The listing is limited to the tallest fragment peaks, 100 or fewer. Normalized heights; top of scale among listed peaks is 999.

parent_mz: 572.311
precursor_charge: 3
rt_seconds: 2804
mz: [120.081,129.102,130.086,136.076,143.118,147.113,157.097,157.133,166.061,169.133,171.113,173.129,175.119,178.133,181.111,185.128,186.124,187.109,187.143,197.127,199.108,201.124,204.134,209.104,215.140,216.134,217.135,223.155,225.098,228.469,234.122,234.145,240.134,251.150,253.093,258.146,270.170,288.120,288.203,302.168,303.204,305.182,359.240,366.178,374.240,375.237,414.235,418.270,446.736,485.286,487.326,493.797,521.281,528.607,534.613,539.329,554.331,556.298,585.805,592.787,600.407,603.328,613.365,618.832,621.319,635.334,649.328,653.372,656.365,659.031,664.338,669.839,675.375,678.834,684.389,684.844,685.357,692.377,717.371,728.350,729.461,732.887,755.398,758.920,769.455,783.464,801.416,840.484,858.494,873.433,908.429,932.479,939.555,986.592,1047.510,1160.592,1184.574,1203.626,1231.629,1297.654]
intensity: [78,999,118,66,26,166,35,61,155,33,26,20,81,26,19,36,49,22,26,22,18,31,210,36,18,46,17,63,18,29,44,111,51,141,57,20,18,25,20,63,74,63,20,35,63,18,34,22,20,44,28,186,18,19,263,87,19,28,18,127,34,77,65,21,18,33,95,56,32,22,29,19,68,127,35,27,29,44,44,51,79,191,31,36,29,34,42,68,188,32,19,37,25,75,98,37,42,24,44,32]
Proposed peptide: IHDLALRADYEIASK
Confidence: secure
Modifications: none | Molecular formula: C76H123N21O24 | Share of listed intensity explained: 41% | Backbone bonds with an ion: 8 of 14 | Neutral mass: 1713.911 Da
Ion assignments: {"y1-H2O+": 129.102, "y1-NH3+": 130.086, "imm(Y)": 136.076, "y1+": 147.113, "y4-NH3++": 201.124, "y2-H2O+": 216.134, "y2-H2O+ 13C": 217.135, "a2+": 223.155, "y2+": 234.145, "b4++": 240.134, "b2+": 251.150, "y3+": 305.182, "b3+": 366.178, "y4+": 418.270, "y14+++": 534.613, "y11++": 618.832, "b11++": 649.328, "y12++": 675.375, "y13++": 732.887, "y14++": 801.416, "b11+": 1297.654}

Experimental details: The sample is from Homo sapiens. Nuclear extracts (5 mg) immunoprecipitated with mNeonGreen-Trap magnetic agarose beads, on-bead trypsin/LysC digestion, C18 StageTip desalting; label-free nanoLC-MS/MS on Orbitrap Exploris 480. Protease for the digest: trypsin. Instrument and fragmentation method: Orbitrap Exploris 480, HCD.